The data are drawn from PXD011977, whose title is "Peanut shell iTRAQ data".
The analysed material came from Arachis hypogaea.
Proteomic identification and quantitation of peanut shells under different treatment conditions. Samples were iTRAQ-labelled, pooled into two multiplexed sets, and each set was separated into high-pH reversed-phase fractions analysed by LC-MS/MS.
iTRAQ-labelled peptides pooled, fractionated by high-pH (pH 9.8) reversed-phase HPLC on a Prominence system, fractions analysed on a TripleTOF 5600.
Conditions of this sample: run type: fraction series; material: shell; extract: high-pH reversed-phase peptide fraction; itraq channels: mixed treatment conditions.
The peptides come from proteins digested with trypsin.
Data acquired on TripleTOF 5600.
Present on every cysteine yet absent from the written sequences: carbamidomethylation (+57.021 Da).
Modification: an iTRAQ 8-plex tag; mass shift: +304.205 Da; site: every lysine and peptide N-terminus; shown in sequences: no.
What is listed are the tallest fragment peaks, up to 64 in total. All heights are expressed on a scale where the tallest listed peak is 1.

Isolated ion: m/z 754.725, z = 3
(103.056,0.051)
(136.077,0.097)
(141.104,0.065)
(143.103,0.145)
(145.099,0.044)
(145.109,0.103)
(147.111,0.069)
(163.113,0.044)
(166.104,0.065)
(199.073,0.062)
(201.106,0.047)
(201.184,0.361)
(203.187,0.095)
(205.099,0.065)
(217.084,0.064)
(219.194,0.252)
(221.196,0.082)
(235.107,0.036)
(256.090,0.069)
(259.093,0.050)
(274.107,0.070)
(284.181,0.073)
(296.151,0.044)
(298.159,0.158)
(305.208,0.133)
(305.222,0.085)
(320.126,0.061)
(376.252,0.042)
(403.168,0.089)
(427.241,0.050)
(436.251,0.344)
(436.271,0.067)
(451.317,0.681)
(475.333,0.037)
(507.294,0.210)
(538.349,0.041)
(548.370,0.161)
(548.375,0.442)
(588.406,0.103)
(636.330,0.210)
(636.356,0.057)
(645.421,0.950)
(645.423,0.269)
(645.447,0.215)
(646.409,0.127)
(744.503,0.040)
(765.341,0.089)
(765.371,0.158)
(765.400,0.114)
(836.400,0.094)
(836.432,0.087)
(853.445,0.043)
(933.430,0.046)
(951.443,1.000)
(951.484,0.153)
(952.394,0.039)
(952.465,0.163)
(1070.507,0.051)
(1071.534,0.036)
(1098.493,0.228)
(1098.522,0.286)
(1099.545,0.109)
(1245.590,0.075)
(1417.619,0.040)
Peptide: MAEEADFFGDTVPPK
Estimated probability: 0.99
Modified residues: only the fixed ones | Chemical formula: C88[13C]14H156N22[15N]2O31S | Matched intensity: 40% | Observed mass: 2261.153 Da | Order not fixed by the main ion series: G9-D10
Peak identities:
320.126: internal-FGD
436.251: b1
451.317: y1
507.294: b2
548.370: y2
636.330: b3
645.423: y3
744.503: y4
765.371: b4
836.400: b5
933.430: b6-H2O
951.443: b6
1070.507: a7
1098.522: b7
1245.590: b8
1417.619: b10